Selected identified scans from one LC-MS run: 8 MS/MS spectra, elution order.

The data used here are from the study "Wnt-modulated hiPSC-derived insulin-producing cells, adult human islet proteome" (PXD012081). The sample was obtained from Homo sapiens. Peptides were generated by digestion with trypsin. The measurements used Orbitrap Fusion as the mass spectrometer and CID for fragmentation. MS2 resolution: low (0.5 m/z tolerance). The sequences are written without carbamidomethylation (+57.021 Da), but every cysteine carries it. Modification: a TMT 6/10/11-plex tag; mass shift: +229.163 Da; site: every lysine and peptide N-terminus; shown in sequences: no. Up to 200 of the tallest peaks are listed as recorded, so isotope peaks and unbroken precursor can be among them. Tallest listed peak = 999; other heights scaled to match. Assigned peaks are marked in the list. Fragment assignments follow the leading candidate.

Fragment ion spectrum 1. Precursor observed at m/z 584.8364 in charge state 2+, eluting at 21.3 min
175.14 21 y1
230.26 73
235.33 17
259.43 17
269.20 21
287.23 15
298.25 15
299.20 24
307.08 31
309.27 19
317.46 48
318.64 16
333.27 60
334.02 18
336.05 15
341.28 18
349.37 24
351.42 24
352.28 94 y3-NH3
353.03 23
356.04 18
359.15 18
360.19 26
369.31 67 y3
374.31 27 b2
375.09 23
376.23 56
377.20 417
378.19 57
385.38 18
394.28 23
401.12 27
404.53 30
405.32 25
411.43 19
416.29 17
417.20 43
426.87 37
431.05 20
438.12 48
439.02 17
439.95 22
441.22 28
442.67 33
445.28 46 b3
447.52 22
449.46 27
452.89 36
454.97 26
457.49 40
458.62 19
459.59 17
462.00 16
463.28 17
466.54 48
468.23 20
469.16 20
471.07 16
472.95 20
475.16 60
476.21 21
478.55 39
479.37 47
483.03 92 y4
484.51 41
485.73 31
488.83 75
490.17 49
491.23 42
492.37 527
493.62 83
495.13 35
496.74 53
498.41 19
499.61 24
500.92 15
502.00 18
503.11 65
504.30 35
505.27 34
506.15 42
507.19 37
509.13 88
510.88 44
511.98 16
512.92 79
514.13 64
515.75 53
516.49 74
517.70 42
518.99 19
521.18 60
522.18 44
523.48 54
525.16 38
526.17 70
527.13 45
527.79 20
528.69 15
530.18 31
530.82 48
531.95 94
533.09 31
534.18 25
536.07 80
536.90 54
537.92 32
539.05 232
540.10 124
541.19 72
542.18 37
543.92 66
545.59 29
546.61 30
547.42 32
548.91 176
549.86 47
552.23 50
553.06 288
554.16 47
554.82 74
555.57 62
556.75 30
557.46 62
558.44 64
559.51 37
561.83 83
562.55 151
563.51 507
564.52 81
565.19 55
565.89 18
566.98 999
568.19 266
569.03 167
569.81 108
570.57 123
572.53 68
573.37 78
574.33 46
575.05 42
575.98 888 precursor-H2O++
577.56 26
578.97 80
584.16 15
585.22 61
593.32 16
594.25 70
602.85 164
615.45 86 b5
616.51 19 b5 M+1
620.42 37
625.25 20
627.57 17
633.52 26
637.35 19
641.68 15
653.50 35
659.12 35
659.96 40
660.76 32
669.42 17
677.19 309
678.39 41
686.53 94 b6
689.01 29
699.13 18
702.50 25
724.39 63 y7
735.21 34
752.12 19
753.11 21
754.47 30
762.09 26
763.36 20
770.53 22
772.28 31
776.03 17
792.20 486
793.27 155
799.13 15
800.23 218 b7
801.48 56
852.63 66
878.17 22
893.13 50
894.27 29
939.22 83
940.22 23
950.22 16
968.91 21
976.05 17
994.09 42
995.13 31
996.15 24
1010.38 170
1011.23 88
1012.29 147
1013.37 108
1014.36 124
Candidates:
  SGAAVANPPR (prob. 0.90)
Bond coverage: 6 of 9
Protein's organism: Homo sapiens
Precursor neutral mass: 1167.658 Da
Order taken from the database: S1-G2, A4-V5

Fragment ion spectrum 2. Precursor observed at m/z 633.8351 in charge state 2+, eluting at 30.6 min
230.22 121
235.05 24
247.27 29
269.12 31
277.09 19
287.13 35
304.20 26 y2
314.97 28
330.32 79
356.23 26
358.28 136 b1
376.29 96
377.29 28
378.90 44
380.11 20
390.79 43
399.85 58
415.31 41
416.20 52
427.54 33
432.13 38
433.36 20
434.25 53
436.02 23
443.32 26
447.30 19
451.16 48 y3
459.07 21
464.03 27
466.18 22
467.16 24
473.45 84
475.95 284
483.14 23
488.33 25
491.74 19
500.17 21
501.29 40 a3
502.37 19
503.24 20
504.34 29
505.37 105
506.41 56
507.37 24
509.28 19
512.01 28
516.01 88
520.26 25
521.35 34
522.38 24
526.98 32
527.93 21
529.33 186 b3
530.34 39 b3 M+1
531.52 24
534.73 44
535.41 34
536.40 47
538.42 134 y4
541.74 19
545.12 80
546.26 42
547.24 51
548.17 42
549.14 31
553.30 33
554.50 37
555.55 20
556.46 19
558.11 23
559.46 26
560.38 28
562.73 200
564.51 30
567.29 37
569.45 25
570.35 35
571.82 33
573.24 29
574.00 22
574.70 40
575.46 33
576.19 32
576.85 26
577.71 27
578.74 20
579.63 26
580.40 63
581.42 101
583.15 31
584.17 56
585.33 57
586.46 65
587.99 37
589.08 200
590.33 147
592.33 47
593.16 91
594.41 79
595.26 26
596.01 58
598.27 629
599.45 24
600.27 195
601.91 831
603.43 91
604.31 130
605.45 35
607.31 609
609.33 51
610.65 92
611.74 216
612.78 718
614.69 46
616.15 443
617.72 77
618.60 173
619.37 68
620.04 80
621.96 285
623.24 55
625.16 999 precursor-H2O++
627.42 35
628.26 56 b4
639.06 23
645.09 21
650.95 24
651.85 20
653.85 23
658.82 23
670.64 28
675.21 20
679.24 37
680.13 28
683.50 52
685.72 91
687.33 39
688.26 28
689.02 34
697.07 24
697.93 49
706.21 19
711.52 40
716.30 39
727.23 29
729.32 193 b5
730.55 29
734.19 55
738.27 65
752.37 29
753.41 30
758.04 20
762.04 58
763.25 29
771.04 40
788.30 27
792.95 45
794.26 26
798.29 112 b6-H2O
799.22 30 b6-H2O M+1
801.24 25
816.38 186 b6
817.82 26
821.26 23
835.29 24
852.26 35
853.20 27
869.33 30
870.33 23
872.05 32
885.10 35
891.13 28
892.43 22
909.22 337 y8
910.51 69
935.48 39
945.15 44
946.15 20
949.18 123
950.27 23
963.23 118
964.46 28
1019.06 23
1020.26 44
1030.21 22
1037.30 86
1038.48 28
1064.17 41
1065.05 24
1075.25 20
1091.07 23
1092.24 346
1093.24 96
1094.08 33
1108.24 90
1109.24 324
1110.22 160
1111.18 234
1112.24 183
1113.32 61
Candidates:
  QGNVTSFER (prob. 0.99)
Bond coverage: 6 of 8
Protein's organism: Homo sapiens
Precursor neutral mass: 1265.656 Da
Order taken from the database: G2-N3, E8-R9

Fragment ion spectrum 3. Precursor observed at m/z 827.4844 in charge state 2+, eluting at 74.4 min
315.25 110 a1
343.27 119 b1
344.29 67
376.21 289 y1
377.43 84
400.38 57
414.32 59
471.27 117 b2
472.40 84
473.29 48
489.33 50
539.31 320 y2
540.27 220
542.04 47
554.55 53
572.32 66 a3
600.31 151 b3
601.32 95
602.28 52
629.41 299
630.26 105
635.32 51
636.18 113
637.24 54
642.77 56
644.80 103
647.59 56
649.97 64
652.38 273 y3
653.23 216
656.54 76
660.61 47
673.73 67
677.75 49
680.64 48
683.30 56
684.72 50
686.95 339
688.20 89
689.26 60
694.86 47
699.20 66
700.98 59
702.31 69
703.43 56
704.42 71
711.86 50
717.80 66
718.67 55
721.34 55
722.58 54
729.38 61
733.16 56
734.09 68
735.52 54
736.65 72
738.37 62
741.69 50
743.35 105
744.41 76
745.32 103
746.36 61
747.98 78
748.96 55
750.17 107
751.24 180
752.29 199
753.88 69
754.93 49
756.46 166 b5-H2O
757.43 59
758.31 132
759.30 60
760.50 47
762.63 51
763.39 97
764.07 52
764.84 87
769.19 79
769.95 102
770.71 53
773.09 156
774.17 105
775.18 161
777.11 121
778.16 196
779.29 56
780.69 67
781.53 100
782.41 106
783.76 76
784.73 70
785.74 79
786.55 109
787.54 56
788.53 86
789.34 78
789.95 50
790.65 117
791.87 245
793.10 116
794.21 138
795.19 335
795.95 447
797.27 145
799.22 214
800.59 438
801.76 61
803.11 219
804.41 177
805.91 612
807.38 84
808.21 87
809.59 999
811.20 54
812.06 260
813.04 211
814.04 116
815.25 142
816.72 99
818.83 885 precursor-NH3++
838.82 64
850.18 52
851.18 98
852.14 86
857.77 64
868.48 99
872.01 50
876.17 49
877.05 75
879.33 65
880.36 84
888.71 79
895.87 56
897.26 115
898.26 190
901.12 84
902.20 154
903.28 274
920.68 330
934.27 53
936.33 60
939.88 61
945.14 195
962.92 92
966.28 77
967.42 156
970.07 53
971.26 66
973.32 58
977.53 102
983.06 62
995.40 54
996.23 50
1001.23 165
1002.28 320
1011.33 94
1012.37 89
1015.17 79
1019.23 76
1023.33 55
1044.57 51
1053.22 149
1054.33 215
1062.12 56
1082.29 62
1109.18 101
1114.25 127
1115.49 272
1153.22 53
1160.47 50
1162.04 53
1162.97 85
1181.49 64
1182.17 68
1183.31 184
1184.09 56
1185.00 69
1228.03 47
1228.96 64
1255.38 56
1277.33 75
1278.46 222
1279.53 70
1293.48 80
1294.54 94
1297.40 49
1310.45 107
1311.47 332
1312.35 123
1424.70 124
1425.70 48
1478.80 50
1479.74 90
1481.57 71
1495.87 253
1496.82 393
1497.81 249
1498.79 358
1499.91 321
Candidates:
  IQESSQVLYK via the M+1 peak (prob. 0.85)
Bond coverage: 6 of 9
Precursor neutral mass: 1652.954 Da (M+1 peak)
Order taken from the database: S4-V7

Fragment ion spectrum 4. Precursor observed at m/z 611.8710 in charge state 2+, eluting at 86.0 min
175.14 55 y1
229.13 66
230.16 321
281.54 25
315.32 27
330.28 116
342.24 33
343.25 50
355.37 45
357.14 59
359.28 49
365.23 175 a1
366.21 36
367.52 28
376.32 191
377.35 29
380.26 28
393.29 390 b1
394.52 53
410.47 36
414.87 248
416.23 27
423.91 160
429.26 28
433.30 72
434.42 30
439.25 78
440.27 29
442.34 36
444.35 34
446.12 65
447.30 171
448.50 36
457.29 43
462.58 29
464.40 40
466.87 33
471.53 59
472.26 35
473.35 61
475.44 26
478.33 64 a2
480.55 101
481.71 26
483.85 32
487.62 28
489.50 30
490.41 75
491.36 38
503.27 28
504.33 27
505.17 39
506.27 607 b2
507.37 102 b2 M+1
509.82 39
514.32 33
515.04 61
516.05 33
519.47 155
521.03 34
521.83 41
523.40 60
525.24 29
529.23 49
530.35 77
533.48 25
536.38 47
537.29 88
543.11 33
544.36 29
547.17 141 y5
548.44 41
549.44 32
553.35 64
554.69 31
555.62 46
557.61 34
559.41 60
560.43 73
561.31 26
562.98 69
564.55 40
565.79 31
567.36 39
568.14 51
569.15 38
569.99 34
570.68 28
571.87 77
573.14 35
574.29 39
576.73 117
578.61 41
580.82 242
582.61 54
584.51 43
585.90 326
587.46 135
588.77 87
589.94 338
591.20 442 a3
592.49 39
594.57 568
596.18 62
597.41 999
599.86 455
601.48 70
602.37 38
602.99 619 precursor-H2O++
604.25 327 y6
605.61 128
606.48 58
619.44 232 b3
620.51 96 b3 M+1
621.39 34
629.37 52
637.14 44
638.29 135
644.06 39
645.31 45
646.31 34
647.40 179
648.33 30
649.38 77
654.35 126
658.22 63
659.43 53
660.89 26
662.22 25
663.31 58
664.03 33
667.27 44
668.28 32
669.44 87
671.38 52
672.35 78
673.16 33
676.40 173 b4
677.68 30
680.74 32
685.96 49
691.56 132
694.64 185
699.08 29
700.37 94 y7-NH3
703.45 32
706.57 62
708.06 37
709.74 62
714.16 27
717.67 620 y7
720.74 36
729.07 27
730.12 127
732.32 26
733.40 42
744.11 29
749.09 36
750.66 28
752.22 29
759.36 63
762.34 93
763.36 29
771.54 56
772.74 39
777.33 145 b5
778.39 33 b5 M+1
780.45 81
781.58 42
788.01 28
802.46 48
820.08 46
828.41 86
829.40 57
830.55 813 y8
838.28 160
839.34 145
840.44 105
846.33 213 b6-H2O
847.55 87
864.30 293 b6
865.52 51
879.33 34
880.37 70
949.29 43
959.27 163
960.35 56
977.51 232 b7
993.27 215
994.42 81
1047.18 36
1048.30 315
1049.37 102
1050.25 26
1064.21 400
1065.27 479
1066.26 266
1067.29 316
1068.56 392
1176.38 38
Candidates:
  YLLGTSLAR (prob. 0.90)
Bond coverage: 8 of 8
Precursor neutral mass: 1221.727 Da
Order taken from the database: none

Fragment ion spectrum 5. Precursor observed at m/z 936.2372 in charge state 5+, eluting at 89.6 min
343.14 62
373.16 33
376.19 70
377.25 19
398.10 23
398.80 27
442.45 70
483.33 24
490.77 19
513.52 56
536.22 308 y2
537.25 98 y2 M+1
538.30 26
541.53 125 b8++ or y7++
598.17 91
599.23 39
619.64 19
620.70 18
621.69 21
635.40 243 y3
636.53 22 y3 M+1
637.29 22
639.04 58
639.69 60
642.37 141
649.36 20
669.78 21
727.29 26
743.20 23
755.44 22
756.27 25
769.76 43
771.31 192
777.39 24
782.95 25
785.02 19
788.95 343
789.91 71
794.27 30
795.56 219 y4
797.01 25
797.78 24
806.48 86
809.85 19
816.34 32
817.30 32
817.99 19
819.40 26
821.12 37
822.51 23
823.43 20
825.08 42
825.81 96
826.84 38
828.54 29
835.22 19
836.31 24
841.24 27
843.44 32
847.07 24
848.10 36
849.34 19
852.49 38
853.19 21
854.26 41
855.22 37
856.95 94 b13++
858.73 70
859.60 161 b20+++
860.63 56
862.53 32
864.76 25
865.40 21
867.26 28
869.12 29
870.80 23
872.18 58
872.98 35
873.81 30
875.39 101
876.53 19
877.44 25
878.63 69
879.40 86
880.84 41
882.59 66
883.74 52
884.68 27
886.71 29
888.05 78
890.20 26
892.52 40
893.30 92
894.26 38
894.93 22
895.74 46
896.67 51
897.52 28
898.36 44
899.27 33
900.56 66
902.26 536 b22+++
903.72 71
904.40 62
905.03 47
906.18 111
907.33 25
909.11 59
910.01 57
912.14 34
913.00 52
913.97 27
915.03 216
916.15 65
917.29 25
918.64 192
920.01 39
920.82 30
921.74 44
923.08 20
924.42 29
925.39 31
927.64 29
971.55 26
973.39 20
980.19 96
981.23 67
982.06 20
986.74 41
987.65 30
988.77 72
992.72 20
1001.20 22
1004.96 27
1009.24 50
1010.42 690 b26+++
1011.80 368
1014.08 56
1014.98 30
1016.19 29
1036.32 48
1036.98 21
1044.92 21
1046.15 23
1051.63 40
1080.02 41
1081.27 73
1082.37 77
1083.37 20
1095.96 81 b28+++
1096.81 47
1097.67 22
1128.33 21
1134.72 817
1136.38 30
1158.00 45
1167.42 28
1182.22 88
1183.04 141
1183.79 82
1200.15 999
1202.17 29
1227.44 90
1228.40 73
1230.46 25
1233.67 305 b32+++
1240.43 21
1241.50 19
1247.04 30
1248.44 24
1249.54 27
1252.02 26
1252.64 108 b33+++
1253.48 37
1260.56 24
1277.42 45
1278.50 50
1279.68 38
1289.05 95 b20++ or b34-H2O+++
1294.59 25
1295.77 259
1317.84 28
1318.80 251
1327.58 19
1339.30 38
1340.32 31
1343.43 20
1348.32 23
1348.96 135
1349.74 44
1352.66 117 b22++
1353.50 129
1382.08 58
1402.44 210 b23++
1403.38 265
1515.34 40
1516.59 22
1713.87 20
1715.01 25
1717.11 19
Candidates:
  NRRPGASIQETCISCECDPDGAVPGAPCDPVTGQCVCK (prob. 0.99)
Bond coverage: 11 of 37
Protein's organism: Homo sapiens
Precursor neutral mass: 4676.150 Da
Order taken from the database: N1-I13, S14-D20, G21-A22, P24-A26, P27-C28, D29-T32, C37-K38

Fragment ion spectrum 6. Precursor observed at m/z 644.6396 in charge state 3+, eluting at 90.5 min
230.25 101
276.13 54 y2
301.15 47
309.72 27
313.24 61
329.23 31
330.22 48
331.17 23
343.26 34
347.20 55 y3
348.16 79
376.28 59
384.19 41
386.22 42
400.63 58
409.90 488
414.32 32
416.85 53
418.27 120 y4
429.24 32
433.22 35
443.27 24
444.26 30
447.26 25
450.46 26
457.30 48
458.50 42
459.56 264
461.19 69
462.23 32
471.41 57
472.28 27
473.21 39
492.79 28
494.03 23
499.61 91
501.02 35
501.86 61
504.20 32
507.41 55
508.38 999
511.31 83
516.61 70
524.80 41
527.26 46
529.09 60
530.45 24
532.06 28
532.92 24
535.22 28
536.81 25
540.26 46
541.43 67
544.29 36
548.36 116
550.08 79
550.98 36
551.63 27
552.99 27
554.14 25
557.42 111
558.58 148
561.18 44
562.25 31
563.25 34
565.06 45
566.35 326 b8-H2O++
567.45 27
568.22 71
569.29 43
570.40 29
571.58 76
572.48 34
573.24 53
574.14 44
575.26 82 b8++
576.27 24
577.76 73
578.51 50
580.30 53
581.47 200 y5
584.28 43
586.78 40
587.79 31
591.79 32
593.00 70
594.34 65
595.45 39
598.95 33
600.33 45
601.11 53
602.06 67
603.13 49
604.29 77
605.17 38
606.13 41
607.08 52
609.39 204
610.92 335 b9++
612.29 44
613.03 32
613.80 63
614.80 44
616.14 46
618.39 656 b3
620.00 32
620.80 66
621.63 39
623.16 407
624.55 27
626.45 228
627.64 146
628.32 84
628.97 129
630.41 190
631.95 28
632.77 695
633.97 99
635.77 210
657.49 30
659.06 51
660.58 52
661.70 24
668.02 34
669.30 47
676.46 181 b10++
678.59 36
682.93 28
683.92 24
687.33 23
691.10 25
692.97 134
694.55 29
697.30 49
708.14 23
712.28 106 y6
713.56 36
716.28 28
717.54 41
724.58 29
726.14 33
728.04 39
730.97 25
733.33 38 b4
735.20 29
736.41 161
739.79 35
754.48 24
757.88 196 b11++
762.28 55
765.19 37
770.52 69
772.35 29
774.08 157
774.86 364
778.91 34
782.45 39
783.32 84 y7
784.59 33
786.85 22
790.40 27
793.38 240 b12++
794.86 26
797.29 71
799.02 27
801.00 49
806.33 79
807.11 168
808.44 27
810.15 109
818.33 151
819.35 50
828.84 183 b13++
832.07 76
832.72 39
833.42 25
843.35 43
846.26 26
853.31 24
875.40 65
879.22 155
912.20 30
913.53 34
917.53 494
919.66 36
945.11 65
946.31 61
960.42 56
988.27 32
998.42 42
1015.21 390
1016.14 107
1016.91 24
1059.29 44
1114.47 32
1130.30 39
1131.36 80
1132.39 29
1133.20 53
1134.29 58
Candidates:
  CDIDVSTEAMYAATR (prob. 0.90)
Bond coverage: 8 of 14
Protein's organism: Homo sapiens
Precursor neutral mass: 1930.897 Da
Order taken from the database: C1-I3, V5-E8, T14-R15

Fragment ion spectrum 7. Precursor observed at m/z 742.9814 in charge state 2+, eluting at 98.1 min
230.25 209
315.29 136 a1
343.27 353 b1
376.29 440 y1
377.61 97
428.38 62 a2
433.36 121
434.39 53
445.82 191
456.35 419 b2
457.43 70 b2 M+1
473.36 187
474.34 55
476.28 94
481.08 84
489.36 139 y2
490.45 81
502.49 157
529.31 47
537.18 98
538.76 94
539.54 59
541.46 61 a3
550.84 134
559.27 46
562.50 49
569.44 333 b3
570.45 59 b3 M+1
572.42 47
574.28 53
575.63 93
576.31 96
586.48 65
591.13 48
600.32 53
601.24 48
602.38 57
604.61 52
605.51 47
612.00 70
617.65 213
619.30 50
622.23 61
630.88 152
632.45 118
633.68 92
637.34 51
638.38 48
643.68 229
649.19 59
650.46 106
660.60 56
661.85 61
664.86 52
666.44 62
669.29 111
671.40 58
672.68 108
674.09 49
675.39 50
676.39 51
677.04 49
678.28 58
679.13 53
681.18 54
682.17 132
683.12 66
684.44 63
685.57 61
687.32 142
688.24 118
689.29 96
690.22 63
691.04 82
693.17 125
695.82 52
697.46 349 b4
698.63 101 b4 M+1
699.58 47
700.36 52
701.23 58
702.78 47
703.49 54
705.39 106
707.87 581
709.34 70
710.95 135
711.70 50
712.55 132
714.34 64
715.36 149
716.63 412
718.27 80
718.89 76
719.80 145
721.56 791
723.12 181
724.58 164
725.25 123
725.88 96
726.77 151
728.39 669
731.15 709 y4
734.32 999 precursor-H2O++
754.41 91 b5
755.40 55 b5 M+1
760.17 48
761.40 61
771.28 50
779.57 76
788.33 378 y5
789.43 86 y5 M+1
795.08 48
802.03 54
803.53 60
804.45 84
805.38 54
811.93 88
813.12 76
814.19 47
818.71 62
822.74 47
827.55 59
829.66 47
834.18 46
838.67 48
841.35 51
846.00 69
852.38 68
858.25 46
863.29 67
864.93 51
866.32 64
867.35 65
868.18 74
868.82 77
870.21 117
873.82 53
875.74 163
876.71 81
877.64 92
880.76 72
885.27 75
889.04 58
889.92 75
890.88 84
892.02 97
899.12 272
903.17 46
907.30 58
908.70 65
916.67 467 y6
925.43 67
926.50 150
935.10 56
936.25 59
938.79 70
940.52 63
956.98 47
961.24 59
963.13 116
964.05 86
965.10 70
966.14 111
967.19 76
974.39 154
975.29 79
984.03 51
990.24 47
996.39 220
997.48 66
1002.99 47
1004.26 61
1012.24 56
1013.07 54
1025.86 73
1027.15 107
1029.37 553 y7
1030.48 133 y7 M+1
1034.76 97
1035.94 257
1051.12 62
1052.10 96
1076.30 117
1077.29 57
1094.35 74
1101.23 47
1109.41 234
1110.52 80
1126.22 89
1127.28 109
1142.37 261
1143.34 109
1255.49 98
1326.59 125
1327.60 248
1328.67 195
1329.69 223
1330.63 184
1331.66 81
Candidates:
  LILQGNQIK (prob. 0.99)
Bond coverage: 7 of 8
Protein's organism: Homo sapiens
Precursor neutral mass: 1483.948 Da
Order taken from the database: N6-Q7

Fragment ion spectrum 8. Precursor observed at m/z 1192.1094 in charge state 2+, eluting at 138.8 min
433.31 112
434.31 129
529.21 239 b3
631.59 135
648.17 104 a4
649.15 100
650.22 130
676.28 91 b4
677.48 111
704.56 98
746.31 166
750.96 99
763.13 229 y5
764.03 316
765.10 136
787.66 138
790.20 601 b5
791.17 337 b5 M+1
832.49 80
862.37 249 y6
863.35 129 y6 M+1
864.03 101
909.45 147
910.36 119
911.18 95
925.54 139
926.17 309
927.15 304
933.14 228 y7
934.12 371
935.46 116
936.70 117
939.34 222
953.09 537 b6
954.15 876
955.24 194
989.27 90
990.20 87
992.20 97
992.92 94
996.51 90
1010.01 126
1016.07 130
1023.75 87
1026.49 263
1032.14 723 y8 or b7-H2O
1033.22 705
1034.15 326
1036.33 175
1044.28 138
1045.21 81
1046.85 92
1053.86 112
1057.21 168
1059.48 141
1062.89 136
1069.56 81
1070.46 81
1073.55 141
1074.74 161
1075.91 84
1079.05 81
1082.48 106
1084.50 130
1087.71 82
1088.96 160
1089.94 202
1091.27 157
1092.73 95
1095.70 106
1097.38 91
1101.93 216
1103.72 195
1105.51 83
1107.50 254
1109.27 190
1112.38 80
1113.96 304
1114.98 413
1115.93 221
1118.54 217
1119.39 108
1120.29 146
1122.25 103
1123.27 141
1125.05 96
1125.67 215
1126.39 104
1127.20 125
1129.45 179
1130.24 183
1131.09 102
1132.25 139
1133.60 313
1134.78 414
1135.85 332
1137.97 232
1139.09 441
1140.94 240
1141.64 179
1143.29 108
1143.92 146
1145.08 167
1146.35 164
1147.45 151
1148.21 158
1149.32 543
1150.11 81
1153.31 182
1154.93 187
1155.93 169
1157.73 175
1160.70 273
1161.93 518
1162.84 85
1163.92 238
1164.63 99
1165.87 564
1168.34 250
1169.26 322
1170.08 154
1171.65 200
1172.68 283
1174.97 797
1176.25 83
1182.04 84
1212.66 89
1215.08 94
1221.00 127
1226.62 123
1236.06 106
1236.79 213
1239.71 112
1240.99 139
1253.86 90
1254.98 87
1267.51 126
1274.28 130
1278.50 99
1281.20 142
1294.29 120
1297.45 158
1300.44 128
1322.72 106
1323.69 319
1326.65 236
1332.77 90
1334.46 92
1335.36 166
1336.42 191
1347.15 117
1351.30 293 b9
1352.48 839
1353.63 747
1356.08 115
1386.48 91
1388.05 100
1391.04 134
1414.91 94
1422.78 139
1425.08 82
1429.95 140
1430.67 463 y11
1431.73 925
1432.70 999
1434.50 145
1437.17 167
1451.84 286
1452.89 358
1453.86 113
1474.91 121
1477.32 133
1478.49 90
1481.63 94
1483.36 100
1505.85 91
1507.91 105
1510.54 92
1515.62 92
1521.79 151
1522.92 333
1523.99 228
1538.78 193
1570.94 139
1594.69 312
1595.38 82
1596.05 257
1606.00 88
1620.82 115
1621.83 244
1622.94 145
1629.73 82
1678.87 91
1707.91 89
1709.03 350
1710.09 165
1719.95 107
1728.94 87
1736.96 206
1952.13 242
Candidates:
  NGQFNYPWDVAVNSEGK (prob. 0.99)
Bond coverage: 8 of 16
Protein's organism: Homo sapiens
Precursor neutral mass: 2382.204 Da
Order taken from the database: N1-Q3, P7-D9, N13-K17